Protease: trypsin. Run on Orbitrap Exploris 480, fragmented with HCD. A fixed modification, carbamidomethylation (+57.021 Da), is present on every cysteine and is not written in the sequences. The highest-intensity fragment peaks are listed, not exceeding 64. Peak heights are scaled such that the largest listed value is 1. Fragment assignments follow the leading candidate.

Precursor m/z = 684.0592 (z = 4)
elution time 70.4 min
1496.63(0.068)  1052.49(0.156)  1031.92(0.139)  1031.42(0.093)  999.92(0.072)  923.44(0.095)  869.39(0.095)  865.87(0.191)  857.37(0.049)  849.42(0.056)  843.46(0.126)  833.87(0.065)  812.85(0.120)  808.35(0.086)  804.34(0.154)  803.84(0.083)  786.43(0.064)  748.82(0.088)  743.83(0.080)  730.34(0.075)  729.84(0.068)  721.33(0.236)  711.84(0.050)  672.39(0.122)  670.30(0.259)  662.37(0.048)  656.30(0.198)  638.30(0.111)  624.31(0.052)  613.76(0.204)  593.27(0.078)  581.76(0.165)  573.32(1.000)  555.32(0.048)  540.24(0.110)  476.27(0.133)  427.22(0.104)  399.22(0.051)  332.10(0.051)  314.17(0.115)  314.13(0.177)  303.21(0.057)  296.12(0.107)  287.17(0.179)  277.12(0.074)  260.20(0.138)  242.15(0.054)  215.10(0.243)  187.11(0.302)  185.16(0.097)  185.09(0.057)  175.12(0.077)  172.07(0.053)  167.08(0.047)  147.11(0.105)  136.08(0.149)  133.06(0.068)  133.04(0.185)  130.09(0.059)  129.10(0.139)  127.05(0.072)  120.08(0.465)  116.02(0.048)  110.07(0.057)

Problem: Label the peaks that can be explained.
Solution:
y1 +K	147.11
y2 +L	260.20
y4 +SE	476.27
y5 +P	573.32
y5^2	287.17
y6 +V	672.39
y7 +N	786.43
y8 +G	843.46
b5	593.27
b6 +Q	721.33
b7 +K	849.42
b9^2 +DD	540.24
b10^2 +M(ox)	613.76
b11^2 +I	670.30
b12^2 +F	743.83
b13^2 +E	808.35
b14^2 +D	865.87
b17^2 +CGN	1031.42
y1-H2O	129.10
y1-NH3	130.09
y5-H2O	555.32
int. PS-H2O	167.08
int. GN	172.07
int. PS	185.09
int. FE	277.12
int. PSE-H2O	296.12
int. PSE	314.13
int. CGN	332.10
int. PSEL	427.22
imm(F)	120.08
imm(C(cam))	133.04
imm(Y)	136.08
b17^2 M+1	1031.92

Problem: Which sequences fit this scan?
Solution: {"YRDSAQKDDM(ox)IFEDCGNVPSELK": "99%"}